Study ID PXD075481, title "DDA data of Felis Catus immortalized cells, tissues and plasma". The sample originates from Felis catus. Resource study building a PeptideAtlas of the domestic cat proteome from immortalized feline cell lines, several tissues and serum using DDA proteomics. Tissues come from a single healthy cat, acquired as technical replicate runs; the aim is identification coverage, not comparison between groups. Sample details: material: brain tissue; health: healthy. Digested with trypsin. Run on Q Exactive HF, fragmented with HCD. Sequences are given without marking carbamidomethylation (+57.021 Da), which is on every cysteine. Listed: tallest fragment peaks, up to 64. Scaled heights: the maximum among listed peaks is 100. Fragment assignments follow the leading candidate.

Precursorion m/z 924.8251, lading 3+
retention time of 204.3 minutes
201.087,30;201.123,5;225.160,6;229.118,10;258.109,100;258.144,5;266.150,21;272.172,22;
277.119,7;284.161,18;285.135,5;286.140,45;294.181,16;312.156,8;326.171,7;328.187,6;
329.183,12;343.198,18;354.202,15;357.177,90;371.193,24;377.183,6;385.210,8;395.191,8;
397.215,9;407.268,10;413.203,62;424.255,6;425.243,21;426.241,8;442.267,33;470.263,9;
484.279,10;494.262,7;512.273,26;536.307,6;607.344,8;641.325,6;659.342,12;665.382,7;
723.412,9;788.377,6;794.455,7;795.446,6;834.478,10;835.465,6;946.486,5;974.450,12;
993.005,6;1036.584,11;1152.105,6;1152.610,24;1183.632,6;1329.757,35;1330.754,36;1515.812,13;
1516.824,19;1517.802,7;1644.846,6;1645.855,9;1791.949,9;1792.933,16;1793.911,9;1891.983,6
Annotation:
294.18	y(2)
407.27	y(3)
536.31	y(4)
607.34	y(5)
834.48	y(7)
1329.76	y(12)
665.38	y(12)++
1515.81	y(14)
1644.85	y(15)
1791.95	y(16)
1152.11	y(21)++
286.14	b(3)
357.18	b(4)
470.26	b(5)
258.14	a(3)
329.18	a(4)
442.27	a(5)
258.11	int. GEA
266.15	int. PSV-H2O
284.16	int. PSV
328.19	int. VEV
371.19	int. GEAI
413.20	int. PSVE
512.27	int. PSVEV
659.34	int. PSVEVF
1330.75	y(12) 13C
1516.82	y(14) 13C
1645.86	y(15) 13C
Suggested sequence: VGEAIPSVEVFEGEPGNKVNLAELFK (90%)
Modifications: none | Molecular formula: C126H198N30O40 | Calculated mass: 2771.4382 Da | Backbone bonds with an ion: 12 of 25 | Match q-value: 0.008 | Observed mass: 2771.453 Da | Peptide ends: one end was not made by the enzyme | Residues whose order the peaks leave open: V1-E3, P6-V10, G13-E14, P15-V19, N20-L21, F25-K26